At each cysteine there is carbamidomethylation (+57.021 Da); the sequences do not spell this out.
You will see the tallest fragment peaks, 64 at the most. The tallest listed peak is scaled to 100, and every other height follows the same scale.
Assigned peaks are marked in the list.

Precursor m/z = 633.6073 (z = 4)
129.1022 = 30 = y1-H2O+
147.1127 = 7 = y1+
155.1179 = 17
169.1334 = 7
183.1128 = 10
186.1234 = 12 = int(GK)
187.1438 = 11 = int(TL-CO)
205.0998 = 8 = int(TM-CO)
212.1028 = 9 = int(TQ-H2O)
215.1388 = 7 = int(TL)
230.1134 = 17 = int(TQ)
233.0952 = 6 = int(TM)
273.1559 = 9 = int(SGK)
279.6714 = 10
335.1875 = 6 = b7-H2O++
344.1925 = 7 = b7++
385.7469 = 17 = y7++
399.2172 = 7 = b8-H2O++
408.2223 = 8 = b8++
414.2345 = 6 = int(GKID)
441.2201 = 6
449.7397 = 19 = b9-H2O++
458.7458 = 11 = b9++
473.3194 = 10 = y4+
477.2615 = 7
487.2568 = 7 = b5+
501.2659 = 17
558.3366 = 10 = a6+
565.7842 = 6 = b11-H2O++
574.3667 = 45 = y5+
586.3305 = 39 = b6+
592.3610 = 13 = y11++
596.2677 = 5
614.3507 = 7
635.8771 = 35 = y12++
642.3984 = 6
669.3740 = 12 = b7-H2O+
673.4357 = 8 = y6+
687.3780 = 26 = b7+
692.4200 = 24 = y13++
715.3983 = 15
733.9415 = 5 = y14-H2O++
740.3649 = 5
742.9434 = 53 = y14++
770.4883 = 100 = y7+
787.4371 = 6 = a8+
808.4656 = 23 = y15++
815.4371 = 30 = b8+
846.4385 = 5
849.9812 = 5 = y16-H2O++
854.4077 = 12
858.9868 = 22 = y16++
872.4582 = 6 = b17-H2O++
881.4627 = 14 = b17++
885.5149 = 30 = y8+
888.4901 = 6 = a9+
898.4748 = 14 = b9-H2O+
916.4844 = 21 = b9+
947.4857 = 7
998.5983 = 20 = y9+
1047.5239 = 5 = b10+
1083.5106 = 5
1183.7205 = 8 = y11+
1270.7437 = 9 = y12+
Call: GARTTVTQTMTLSGKIDPVTGRIK (confidence 99%)
Modifications: none | Mass error: +3.9 ppm | Explained intensity: 85% | Cleavages seen: 16 of 23 | Source protein: Protein 4.1 homolog isoform X1 (LOC113494423, A0A7E5VJS5) | Position in protein: 2587-2610 | Protein's organism: Trichoplusia ni | Neutral mass: 2530.400 Da | Residues the ladder does not order: G1-T5, G14-K15, G21-I23

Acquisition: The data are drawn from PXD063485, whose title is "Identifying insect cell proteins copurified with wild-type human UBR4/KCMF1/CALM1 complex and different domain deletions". Material from Trichoplusia ni was analysed. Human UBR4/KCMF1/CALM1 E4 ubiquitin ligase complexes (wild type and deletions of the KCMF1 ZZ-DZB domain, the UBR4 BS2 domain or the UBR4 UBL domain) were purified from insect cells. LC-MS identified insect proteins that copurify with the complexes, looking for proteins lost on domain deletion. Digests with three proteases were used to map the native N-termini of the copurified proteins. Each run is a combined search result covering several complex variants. Protease used: trypsin. Mass spectrometer Orbitrap Exploris 480, fragmentation HCD.